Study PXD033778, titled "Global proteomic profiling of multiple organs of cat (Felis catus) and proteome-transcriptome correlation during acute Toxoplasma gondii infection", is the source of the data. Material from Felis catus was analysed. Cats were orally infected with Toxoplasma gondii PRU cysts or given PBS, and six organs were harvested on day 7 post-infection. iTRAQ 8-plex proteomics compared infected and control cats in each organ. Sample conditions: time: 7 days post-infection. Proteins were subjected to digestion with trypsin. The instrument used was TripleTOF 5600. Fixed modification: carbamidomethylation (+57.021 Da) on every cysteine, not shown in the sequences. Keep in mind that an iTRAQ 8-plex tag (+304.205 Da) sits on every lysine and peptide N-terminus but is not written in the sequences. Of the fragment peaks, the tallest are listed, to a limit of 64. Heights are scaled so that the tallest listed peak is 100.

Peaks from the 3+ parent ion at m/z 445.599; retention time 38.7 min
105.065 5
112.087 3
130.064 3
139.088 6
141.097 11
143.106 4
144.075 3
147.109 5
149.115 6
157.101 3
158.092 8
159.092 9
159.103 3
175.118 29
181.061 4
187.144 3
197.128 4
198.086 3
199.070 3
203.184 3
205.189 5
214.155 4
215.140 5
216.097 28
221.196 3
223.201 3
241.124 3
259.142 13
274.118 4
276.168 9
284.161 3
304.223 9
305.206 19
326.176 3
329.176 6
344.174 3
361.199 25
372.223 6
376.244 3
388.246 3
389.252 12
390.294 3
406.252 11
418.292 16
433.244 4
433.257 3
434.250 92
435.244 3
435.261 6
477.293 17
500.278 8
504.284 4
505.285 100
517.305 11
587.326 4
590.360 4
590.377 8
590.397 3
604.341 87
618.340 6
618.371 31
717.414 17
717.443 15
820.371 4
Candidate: EALISQLTR [0.99]
Chemical formula: C51[13C]7H103N16[15N]O18
Bonds covered: 8 of 8
Neutral mass: 1333.775 Da
Residues whose order the peaks leave open: none
Peak assignments: imm R-NH3 at 112.087; y1-NH3 at 158.092; y1 at 175.118; LT-CO internal at 187.144; LT-H2O internal at 197.128; SQ-H2O internal at 198.086; LT internal at 215.140; SQ internal at 216.097; y2-NH3 at 259.142; y2 at 276.168; y3-NH3 at 372.223; y3 at 389.252; a1 at 406.252; b1 at 434.250; a2 at 477.293; y4-NH3 at 500.278; b2 at 505.285; y4 at 517.305; y5-NH3 at 587.326; a3 at 590.377; y5 at 604.341; b3 at 618.371; y6 at 717.414